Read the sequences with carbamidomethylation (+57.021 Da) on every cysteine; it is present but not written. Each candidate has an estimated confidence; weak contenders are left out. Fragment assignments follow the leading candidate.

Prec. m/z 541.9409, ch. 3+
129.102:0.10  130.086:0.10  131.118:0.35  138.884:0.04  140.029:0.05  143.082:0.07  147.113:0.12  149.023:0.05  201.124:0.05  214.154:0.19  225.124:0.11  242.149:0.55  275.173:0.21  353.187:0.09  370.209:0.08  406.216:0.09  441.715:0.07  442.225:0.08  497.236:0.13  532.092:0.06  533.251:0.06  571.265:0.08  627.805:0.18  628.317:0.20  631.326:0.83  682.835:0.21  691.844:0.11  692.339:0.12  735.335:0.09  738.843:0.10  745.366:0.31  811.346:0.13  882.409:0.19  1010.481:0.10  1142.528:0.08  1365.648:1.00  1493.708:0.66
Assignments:
129.102  y(1)-H2O
130.086  y(1)-NH3
147.113  y(1)
201.124  y(2)-NH3
214.154  a(2)
225.124  b(2)-NH3
242.149  b(2)
275.173  y(3)
353.187  b(3)-NH3
370.209  b(3)
406.216  y(4)
441.715  y(8)(2+)
497.236  y(9)-NH3(2+)
571.265  y(10)(2+)
627.805  y(11)(2+)
631.326  y(6)
691.844  y(12)(2+)
745.366  y(7)
1010.481  y(9)
1365.648  y(12)-NH3
1493.708  y(13)-NH3
Best candidate: LQQLMQHNPQMGAK
Estimated probability: 99%
Elemental formula: C68H114N22O20S2
Precursor error: -0.8 ppm
Explained intensity: 73%
Backbone bonds with an ion: 10 of 13
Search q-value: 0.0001

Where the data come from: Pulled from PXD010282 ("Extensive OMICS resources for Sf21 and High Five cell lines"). Organisms in this study: Spodoptera frugiperda and Trichoplusia ni. The sample: strain: High Five; material: cells; extract: tryptic peptides, high pH reversed-phase prefractionated; method: MaxQuant Andromeda peak list, HCD FTMS. The proteins had been digested by trypsin. Processing: isotope clusters collapsed and converted to charge 1; other peaks left as measured.